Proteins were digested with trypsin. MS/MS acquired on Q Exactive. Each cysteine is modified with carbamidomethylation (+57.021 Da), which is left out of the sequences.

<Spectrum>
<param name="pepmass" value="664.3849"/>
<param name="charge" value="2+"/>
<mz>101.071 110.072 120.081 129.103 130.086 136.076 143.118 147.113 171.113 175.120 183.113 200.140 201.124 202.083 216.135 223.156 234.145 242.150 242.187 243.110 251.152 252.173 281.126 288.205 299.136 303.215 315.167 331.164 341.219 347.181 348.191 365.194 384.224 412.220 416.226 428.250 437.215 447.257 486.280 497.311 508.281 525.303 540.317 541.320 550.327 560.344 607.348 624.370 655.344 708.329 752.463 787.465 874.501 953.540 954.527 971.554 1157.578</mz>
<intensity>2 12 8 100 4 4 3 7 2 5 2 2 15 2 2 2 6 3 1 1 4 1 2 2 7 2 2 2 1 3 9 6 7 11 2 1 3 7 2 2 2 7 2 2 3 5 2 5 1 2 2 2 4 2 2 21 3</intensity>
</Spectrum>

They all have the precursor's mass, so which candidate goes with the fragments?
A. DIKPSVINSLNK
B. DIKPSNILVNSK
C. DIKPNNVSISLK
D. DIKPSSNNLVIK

Select B (DIKPSNILVNSK).

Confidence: confident, 99%
Peak labels: 129.103 = y1-H2O | 971.554 = y9 | 201.124 = a2 | 412.220 = int PSNI | 348.191 = y3 | 299.136 = int PSN | 447.257 = y4 | 525.303 = int PSNIL | 147.113 = y1 | 234.145 = y2 | 624.370 = int PSNILV | 560.344 = y5 | 130.086 = y1-NH3 | 874.501 = y8 | 550.327 = y10^2 | 331.164 = y3-NH3 | 954.527 = y9-NH3 | 281.126 = int PSN-H2O | 216.135 = y2-H2O | 787.465 = y7 | 486.280 = y9^2 | 953.540 = y9-H2O | 541.320 = y10-H2O^2 | 315.167 = int SNI | 428.250 = int SNIL | 341.219 = int NIL | 655.344 = b6